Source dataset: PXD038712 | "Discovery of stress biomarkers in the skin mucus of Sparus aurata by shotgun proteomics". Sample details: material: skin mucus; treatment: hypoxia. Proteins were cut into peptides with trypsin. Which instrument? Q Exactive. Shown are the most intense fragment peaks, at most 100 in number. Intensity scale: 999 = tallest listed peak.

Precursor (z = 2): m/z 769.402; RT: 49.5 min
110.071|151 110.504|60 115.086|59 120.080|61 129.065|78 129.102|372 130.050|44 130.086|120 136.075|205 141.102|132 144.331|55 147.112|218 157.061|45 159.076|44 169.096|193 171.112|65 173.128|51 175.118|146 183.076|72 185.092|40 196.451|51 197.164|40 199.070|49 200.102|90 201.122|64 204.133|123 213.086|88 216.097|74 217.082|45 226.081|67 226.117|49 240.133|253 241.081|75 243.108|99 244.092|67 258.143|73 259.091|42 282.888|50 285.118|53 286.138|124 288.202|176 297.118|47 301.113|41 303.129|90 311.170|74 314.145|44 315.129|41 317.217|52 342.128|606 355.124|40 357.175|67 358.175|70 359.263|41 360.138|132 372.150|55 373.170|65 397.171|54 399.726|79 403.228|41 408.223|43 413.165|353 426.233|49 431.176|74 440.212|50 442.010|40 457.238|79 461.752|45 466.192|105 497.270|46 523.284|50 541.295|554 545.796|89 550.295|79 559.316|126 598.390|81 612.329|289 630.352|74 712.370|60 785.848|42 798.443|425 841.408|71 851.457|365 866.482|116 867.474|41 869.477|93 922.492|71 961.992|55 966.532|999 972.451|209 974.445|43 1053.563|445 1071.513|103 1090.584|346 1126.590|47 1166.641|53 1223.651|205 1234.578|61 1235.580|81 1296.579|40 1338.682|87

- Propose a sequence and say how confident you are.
  AQDGLSPAPAAPTVSR (high)

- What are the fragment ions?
  y1 175.118
y5 559.316
y6 630.352
y8 798.443
y8++ 399.726
y9 869.477
y10 966.532
y11 1053.563
y12 1166.641
y14 1338.682
b2 200.102
b3 315.129
b4 372.150
y9-H2O++ 426.233
b2-NH3 183.076
b3-H2O 297.118
b4-NH3 355.124
int. APA 240.133
int. GLS 258.143
int. DGL 286.138
int. QDG 301.113
int. APAA 311.170
int. DGLS 373.170
int. PAPAA 408.223

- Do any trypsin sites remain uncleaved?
  No missed cleavages.

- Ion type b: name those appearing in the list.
  b2, b3 and b4.

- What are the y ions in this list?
  y1, y5, y6, y8, y9, y10, y11, y12 and y14.

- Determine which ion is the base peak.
  The ion at m/z 966.532 is y10, corresponding to the last 10 residues (PAPAAPTVSR), charge 1+.